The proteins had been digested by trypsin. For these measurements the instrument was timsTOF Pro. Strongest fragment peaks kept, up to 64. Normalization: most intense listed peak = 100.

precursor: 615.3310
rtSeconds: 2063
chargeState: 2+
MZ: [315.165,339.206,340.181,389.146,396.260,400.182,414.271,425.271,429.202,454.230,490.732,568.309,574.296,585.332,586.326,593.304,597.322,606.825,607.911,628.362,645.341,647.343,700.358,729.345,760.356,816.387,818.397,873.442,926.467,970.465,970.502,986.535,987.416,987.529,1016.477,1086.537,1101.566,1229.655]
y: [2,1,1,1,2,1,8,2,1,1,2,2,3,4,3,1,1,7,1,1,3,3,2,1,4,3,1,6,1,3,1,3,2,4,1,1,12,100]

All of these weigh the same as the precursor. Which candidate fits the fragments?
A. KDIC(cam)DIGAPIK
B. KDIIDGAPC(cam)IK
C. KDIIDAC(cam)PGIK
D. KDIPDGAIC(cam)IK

C
b and y ions matched: 4 for A, 7 for B, 10 for C and 4 for D.

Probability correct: 99%
Annotated peaks: 339.206 = b3-H2O; 340.181 = b3-NH3; 396.260 = y4-H2O; 400.182 = b7-NH3++; 414.271 = y4; 568.309 = b5-NH3; 574.296 = y5; 585.332 = b5; 606.825 = precursor-NH3++; 645.341 = y6; 760.356 = y7; 816.387 = b7; 873.442 = y8; 970.465 = b9; 986.535 = y9; 1101.566 = y10; 1229.655 = precursor